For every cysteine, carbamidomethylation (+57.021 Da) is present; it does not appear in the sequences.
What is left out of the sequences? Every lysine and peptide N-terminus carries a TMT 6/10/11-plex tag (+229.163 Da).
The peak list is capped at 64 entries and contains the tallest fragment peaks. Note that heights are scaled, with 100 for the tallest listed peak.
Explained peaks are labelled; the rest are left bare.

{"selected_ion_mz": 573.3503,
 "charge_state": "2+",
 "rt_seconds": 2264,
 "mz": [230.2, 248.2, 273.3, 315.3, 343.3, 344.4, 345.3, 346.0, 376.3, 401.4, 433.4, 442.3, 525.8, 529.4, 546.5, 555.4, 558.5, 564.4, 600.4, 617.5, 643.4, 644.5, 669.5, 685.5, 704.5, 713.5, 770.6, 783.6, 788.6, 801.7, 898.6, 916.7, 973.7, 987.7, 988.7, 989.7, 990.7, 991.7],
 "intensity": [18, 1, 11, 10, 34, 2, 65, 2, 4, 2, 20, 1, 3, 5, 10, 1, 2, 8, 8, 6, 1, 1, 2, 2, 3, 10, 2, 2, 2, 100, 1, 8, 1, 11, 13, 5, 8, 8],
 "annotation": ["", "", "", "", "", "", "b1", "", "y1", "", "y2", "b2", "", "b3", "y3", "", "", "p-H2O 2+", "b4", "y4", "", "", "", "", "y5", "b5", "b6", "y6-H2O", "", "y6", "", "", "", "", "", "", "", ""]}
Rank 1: DPSAIGK
Reliability: 99%
Alternative assignments: nothing close
Modifications: only the fixed ones
Chemical formula: C45[13C]8H90N10[15N]2O15
Theoretical neutral mass: 1144.6858 Da
Error: +0.2 ppm
Backbone bonds with an ion: 6 of 6
Protein match: Caspase-6 (CASP6, P55212)
Residues: 266-272
Measured neutral mass: 1144.686 Da

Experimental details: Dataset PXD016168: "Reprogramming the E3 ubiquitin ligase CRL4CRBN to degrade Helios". Source organism: Homo sapiens. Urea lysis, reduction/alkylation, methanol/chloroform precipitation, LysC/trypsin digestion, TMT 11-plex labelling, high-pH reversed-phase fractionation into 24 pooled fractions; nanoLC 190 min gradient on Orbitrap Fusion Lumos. Recorded for this sample: run type: fraction series; strain: Jurkat; material: cells; health: T-cell acute lymphoblastic leukemia cell line; time: 4 hours; tmt channels: vehicle (DMSO) x3, ALV1 1 µM, ALV2 1 µM; fraction: 20. The protein sample was treated with trypsin for digestion. Fragmentation: CID; instrument: Orbitrap Fusion Lumos. Fragment tolerance: 0.5 m/z.